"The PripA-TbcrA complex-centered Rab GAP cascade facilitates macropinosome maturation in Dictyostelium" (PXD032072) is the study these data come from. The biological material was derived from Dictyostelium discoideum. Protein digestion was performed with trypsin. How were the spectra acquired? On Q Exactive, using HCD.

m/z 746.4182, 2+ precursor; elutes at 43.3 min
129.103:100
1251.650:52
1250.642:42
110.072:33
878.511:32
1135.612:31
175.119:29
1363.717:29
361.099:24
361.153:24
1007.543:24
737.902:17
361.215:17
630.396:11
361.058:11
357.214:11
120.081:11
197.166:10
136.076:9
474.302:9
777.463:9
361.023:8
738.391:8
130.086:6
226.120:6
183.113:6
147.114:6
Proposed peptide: KIDQETFGVLSVR [99%]
PTMs: none; Molecular formula: C66H110N18O21; Matched intensity: 56%; Bonds covered: 10 of 12; Species: Dictyostelium discoideum; Precursor neutral mass: 1490.822 Da
Peak assignments: immonium F at 120.081 | y_1 at 175.119 | b_3 at 357.214 | y_3 at 361.215 | y_4 at 474.302 | y_6 at 630.396 | p-17^2+ at 737.902 | y_7 at 777.463 | y_8 at 878.511 | y_9 at 1007.543 | y_10 at 1135.612 | y_11 at 1250.642 | y_11 13C at 1251.650 | y_12 at 1363.717